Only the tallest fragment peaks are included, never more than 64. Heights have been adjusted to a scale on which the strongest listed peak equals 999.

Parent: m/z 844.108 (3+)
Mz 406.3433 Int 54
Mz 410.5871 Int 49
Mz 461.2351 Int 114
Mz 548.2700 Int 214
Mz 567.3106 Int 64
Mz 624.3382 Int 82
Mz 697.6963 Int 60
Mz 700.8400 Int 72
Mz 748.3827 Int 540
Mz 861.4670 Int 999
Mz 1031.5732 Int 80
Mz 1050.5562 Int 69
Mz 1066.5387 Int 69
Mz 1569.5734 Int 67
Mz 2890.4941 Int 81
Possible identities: {"GVPQIEVTFDIDANGILTVSAQDK": "probable"}
Elemental formula: C111H180N28O39; Matched intensity: 83%; Cleavages seen: 6 of 23; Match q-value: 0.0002; Protein: Chaperone protein DnaK (dnaK, P55994); Location: 462-485; Species: Helicobacter pylori
Ions assigned:
m/z 861.4670: y8
m/z 748.3827: y7
m/z 548.2700: y5
m/z 461.2351: y4
m/z 624.3382: b6
m/z 1031.5732: y10
m/z 1066.5387: y20-NH3++
m/z 567.3106: int PQIEV

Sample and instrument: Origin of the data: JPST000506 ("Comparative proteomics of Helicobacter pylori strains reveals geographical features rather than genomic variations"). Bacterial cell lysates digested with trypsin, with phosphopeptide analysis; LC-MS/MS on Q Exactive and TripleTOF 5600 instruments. Recorded for this sample: organism: Helicobacter pylori. Digested with trypsin.